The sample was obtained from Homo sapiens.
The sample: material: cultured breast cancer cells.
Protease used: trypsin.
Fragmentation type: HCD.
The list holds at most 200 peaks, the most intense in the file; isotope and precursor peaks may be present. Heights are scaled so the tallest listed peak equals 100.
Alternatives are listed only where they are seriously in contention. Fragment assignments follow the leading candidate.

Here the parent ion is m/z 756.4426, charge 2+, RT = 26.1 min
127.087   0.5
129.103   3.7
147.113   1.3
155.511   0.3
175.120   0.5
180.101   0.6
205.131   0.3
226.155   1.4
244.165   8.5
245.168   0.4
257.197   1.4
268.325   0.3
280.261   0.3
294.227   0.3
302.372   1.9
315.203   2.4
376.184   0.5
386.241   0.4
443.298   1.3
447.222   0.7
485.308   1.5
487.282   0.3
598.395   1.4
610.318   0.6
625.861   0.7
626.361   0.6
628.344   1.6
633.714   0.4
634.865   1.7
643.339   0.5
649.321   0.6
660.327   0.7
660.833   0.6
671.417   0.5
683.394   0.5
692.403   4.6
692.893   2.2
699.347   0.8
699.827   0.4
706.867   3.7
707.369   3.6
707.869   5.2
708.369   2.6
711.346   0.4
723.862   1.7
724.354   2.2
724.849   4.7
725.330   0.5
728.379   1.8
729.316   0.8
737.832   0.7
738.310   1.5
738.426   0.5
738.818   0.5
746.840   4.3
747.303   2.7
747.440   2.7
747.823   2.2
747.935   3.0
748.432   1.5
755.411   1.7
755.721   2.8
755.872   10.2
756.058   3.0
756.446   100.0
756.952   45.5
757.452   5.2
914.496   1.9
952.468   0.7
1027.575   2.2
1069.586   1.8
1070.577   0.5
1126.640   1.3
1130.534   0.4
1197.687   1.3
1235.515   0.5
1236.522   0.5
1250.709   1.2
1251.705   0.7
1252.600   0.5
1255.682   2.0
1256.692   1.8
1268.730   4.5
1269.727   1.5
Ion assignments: 147.113: y1+, 244.165: y2+, 315.203: y3+, 443.298: y4+, 671.417: y6+, 914.496: y8+, 1027.575: y9+, 1126.640: y10+, 1255.682: y11+, 628.344: y11++, 692.403: y12++, 257.197: b2+, 386.241: b3+, 485.308: b4+, 598.395: b5+, 1069.586: b9+, 1197.687: b10+, 1268.730: b11+, 634.865: b11++, 683.394: b12++, 129.103: y1-H2O+, 226.155: y2-H2O+, 1250.709: b11-H2O+, 625.861: b11-H2O++, 747.440: prec-H2O++, 747.935: prec-NH3++, 756.446: prec++, 245.168: y2+ iso1, 626.361: b11-H2O++ iso1, 748.432: prec-NH3++ iso1, 756.952: prec++ iso1, 757.452: prec++ iso2, 1251.705: b11-H2O+ iso1, 1256.692: y11+ iso1, 1269.727: b11+ iso1
Assignment: KKEVINEVEKAPK
Estimated confidence: 99%
Alternatives: none found
Modified residues: none | Precursor error: -0.8 ppm | Intensity explained: 74% | Cleavages seen: 10 of 12 | Species: Homo sapiens | Measured neutral mass: 1510.871 Da